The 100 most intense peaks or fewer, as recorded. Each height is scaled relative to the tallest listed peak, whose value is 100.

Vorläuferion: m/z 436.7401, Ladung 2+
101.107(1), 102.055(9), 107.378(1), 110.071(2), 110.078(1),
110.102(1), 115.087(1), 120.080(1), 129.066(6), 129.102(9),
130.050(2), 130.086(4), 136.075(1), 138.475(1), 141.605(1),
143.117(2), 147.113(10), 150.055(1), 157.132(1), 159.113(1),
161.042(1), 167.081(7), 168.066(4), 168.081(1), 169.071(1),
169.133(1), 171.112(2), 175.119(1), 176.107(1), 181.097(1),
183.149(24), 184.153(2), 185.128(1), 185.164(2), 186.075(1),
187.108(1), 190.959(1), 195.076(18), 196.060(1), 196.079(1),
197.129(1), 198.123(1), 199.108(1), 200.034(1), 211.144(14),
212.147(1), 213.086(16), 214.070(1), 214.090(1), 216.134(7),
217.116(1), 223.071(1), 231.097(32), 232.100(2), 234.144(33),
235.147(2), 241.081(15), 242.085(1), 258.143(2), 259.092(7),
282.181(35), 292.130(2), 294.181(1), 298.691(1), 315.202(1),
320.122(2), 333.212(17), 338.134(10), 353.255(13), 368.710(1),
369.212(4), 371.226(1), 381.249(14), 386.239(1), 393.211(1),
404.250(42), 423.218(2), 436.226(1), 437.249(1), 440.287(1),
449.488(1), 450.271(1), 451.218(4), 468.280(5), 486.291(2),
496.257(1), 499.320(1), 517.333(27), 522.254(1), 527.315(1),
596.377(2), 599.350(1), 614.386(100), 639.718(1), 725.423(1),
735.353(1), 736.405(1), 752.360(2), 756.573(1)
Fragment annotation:
m/z 147.113: y1 +K
m/z 234.144: y2 +S
m/z 333.212: y3 +V
m/z 404.250: y4 +A
m/z 517.333: y5 +L
m/z 614.386: y6 +P
m/z 259.092: b2 +EE
m/z 129.102: y1-H2O
m/z 130.086: y1-NH3
m/z 216.134: y2-H2O
m/z 217.116: y2-NH3
m/z 315.202: y3-H2O
m/z 386.239: y4-H2O
m/z 499.320: y5-H2O
m/z 596.377: y6-H2O
m/z 298.691: y6-H2O²⁺
m/z 725.423: y7-H2O
m/z 241.081: b2-H2O
m/z 338.134: b3-H2O
m/z 451.218: b4-H2O
m/z 522.254: b5-H2O
m/z 102.055: a1
m/z 231.097: a2
m/z 143.117: internal-AV-CO
m/z 157.132: internal-LA-CO
m/z 159.113: internal-VS-CO
m/z 171.112: internal-AV
m/z 183.149: internal-PL-CO
m/z 185.128: internal-LA
m/z 187.108: internal-VS
m/z 211.144: internal-PL
m/z 258.143: internal-AVS
m/z 282.181: internal-PLA
m/z 371.226: internal-LAVS
m/z 381.249: internal-PLAV
m/z 468.280: internal-PLAVS
m/z 101.107: imm(K)
m/z 184.153: internal-PL-CO 13C
m/z 212.147: internal-PL 13C
m/z 232.100: a2 13C
m/z 235.147: y2 13C
m/z 242.085: b2-H2O 13C
Rank 1: EEPLAVSK [confident, 99%]
Modifications: none
Formula: C38H65N9O14
Monoisotopic mass: 871.4651 Da
Mass error: +0.6 ppm
Backbone bonds with an ion: 6 of 7
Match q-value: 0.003
Order taken from the database: none

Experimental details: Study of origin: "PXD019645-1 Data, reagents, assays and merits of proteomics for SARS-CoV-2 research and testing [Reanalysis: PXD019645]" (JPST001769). Protease used: trypsin. Acquired on Orbitrap Fusion Lumos.